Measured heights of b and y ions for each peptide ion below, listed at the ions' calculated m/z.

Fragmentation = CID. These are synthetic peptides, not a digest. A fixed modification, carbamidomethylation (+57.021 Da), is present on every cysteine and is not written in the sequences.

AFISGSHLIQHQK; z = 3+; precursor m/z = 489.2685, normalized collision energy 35
624.346:100 "y11++"
567.804:37 "y10++"
219.113:13 "b2"
524.288:6 "y9++"
332.197:2 "b3"
697.881:2 "y12++"
596.317:1 "b11++"
419.229:1 "b4"
540.289:1 "y4"
463.758:1 "b9++"
653.373:1 "y5"
660.346:1 "b12++"
813.425:1 "b8"
412.230:1 "y3"
275.171:1 "y2"
527.788:1 "b10++"
495.778:1 "y8++"
350.674:1 "b7++"
147.113:1 "y1"
452.262:1 "y7++"
1054.568:1 "b10"
700.341:1 "b7"
327.190:1 "y5++"
990.548:1 "y8"

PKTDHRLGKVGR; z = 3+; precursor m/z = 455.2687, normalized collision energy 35
461.788:100 "y8++"
569.826:73 "y10++"
442.230:56 "b4"
633.873:29 "y11++"
226.155:17 "b2"
629.409:9 "y6"
519.302:8 "y9++"
393.259:6 "y7++"
595.344:5 "b11++"
516.325:3 "y5"
368.198:2 "b6++"
517.299:2 "b9++"
327.203:2 "b3"
175.119:2 "y1"
331.209:1 "y3"
232.140:1 "y2"
579.289:1 "b5"
315.208:1 "y6++"
922.569:1 "y8"
230.156:1 "y4++"
735.390:1 "b6"
459.304:1 "y4"
785.510:1 "y7"
290.148:1 "b5++"
905.495:1 "b8"

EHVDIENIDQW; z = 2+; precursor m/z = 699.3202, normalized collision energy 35
950.458:100 "b8"
1193.543:75 "b10"
597.275:46 "b10++"
1065.485:36 "b9"
723.331:32 "b6"
448.183:30 "y3"
594.288:29 "b5"
837.374:25 "b7"
675.310:23 "y5"
804.352:16 "y6"
333.156:14 "y2"
533.246:12 "b9++"
561.267:10 "y4"
205.097:8 "y1"
481.204:4 "b4"
366.177:3 "b3"
475.733:3 "b8++"
917.436:3 "y7"
1032.463:2 "y8"
1131.532:1 "y9"
267.109:1 "b2"
419.190:1 "b7++"
1268.591:1 "y10"
362.169:1 "b6++"

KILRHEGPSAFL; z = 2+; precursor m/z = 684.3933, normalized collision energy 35
618.846:100 "b11++"
545.312:42 "b10++"
777.473:24 "b6"
1126.600:19 "y10"
1013.516:18 "y9"
620.346:11 "y11++"
834.494:10 "b7"
648.430:10 "b5"
1239.684:9 "y11"
591.314:9 "y6"
509.793:6 "b9++"
511.371:6 "b4"
857.415:5 "y8"
534.292:5 "y5"
563.804:4 "y10++"
355.270:4 "b3"
1089.616:4 "b10"
466.277:2 "b8++"
242.186:2 "b2"
720.356:2 "y7"
279.170:2 "y2"
931.547:1 "b8"
1018.579:1 "b9"
389.240:1 "b6++"
507.262:1 "y9++"
417.751:1 "b7++"
1236.685:1 "b11"
437.239:1 "y4"
350.207:1 "y3"
429.211:1 "y8++"

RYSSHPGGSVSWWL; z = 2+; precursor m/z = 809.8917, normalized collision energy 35
631.295:100 "b5"
744.344:85 "b13++"
988.489:79 "y9"
651.305:38 "b12++"
1028.491:19 "b10"
1301.602:17 "b12"
558.265:13 "b11++"
728.347:9 "b6"
1115.523:9 "b11"
785.369:8 "b7"
514.749:7 "b10++"
318.181:6 "y2"
842.390:6 "b8"
494.236:5 "b4"
929.422:4 "b9"
465.215:4 "b9++"
650.309:4 "y12++"
690.361:3 "y5"
891.436:3 "y8"
504.261:2 "y3"
591.293:2 "y4"
1125.548:2 "y10"
777.393:2 "y6"
1299.612:2 "y12"
393.188:2 "b7++"
1212.580:1 "y11"
421.699:1 "b8++"
834.414:1 "y7"
320.172:1 "b2"
1462.675:1 "y13"
407.204:1 "b3"
563.277:1 "y10++"
1487.682:1 "b13"

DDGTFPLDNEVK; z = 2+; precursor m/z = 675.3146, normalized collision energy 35
814.430:100 "y7"
961.499:33 "y8"
536.199:17 "b5"
389.130:11 "b4"
604.294:5 "y5"
481.253:4 "y8++"
560.288:4 "y10++"
288.083:3 "b3"
489.267:3 "y4"
1203.516:3 "b11"
717.378:2 "y6"
746.336:2 "b7"
231.061:2 "b2"
1062.547:2 "y9"
861.362:2 "b8"
1119.568:2 "y10"
1104.448:1 "b10"
407.719:1 "y7++"
246.181:1 "y2"
633.251:1 "b6"
375.224:1 "y3"
617.801:1 "y11++"
975.405:1 "b9"
531.777:1 "y9++"
359.193:1 "y6++"

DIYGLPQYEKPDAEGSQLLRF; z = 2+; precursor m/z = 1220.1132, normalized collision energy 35
939.473:100 "y16++"
1232.627:67 "y11"
1020.547:56 "y9"
1877.939:35 "y16"
1162.600:34 "y20++"
1360.722:28 "y12"
820.468:22 "y7"
1106.058:20 "y19++"
1419.679:18 "b12"
1024.526:16 "y18++"
1489.765:12 "y13"
1490.716:10 "b13"
1137.574:10 "b20++"
1652.828:10 "y14"
996.015:8 "y17++"
449.203:7 "b4"
950.462:6 "b8"
949.510:5 "y8"
1079.504:5 "b9"
1619.759:4 "b14"
1135.574:4 "y10"
562.287:3 "b5"
1059.523:2 "b19++"
826.918:2 "y14++"
763.446:2 "y6"
1763.812:2 "b16"
548.355:2 "y4"
676.414:2 "y5"
882.410:2 "b16++"
680.865:2 "y12++"
1304.652:1 "b11"
1780.886:1 "y15"
435.271:1 "y3"
787.398:1 "b7"
745.386:1 "y13++"
1676.780:1 "b15"
1891.871:1 "b17"
890.947:1 "y15++"
1207.599:1 "b10"
659.340:1 "b6"
1991.023:1 "y17"
392.182:1 "b3"
946.439:1 "b17++"
568.291:1 "y10++"
810.383:1 "b14++"
604.303:1 "b10++"

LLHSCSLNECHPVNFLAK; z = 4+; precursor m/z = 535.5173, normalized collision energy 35
664.824:100 "y11++"
664.985:100 "b17+++"
607.803:23 "y10++"
698.329:21 "b6"
721.366:13 "y12++"
349.668:8 "b6++"
675.993:7 "y17+++"
676.298:7 "b11++"
788.466:6 "y7"
463.232:6 "b8++"
463.266:6 "y8++"
811.413:5 "b7"
394.737:4 "y7++"
451.201:3 "b11+++"
451.266:3 "b4"
764.882:3 "y13++"
510.257:3 "y13+++"
592.345:2 "y5"
592.612:2 "y15+++"
611.297:2 "b5"
638.298:2 "y16+++"
364.234:1 "b3"
925.456:1 "b8"
925.525:1 "y8"
478.302:1 "y4"
516.575:1 "b13+++"
306.152:1 "b5++"
331.234:1 "y3"
904.914:1 "b15++"
296.676:1 "y5++"
227.175:1 "b2"
226.137:1 "b4++"
405.538:1 "y10+++"
831.380:1 "b14++"
691.414:1 "y6"
641.306:1 "b16+++"
603.612:1 "b15+++"
554.589:1 "b14+++"
888.414:1 "y15++"
218.150:1 "y2"
563.601:1 "y14+++"
362.524:1 "y9+++"
774.358:1 "b13++"
309.180:1 "y8+++"
443.552:1 "y11+++"
961.456:1 "b16++"
483.552:1 "b12+++"
1085.556:1 "y9"
239.655:1 "y4++"
1054.499:1 "b9"
166.121:1 "y3++"
1214.529:1 "b10"
1214.599:1 "y10"

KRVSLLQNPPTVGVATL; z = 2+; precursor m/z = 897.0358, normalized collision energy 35
780.965:100 "b15++"
939.573:97 "b8"
854.498:92 "y9"
831.489:88 "b16++"
745.446:79 "b14++"
825.531:26 "b7"
1333.795:21 "b12"
667.401:20 "b12++"
697.472:14 "b6"
695.912:13 "b13++"
1036.626:11 "b9"
968.541:9 "y10"
1234.727:7 "b11"
757.445:7 "y8"
584.388:5 "b5"
1096.600:5 "y11"
559.345:4 "y6"
1489.885:3 "b14"
1209.684:3 "y12"
1390.817:3 "b13"
660.393:3 "y7"
460.277:2 "y5"
1133.679:2 "b10"
567.343:2 "b10++"
617.867:2 "b11++"
1560.922:1 "b15"
471.304:1 "b4"
285.203:1 "b2"
384.272:1 "b3"
1508.868:1 "y15"
518.817:1 "b9++"
1664.969:1 "y16"
470.290:1 "b8++"
1322.768:1 "y13"
304.187:1 "y3"
1409.800:1 "y14"
403.255:1 "y4"

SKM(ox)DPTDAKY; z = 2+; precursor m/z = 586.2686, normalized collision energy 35
694.341:100 "y6"
791.324:95 "b7"
478.197:94 "b4"
381.213:66 "y3"
862.361:56 "b8"
495.732:33 "b9++"
496.240:33 "y4"
956.403:32 "y8"
809.368:17 "y7"
216.134:16 "b2"
310.176:13 "y2"
676.297:11 "b6"
990.456:9 "b9"
363.170:7 "b3"
542.753:5 "y9++"
299.148:3 "y5++"
182.081:3 "y1"
431.684:2 "b8++"
575.249:2 "b5"
597.288:1 "y5"
396.166:1 "b7++"
405.187:1 "y7++"
288.128:1 "b5++"